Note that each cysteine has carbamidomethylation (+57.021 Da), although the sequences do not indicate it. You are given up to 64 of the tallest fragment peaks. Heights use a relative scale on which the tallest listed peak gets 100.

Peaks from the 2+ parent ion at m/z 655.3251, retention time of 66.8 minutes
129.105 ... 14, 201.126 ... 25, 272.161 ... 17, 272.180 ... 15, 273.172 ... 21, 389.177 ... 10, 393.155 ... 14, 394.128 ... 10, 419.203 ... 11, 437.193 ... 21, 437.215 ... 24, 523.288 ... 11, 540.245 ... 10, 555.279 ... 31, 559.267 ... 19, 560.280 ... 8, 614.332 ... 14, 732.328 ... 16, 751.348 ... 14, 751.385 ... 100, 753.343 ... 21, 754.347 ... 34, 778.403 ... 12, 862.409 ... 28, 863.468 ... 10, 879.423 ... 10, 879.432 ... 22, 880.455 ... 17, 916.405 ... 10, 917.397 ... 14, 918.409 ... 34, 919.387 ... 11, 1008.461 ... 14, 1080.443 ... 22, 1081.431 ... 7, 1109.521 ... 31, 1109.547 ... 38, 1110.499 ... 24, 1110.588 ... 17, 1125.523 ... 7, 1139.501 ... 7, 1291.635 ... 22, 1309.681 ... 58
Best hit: TVTEQPSFWSK (confidence 90%)
PTMs: none; Elemental formula: C60H88N14O19; Monoisotopic mass: 1308.6350 Da; Explained intensity: 27%; Protein match: Otoferlin (D915_003628, A0A4E0S279); Protein positions: 1437-1447; Protein's organism: Fasciola hepatica; Observed mass: 1308.636 Da; Order not shown by the fragments: T1-V2, P6-K11
Assigned peaks:
mz,ion
201.126,b2
559.267,b5
751.385,y6
862.409,y7-NH3
879.432,y7
1008.461,y8
1109.521,y9

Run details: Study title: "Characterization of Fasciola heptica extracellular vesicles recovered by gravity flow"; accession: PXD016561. The analysed material came from Fasciola hepatica. The sample: material: extracellular vesicles from excretory-secretory products; time: adult stage, 5 h culture; extract: gravity flow dialysis isolation. Proteins were digested with trypsin.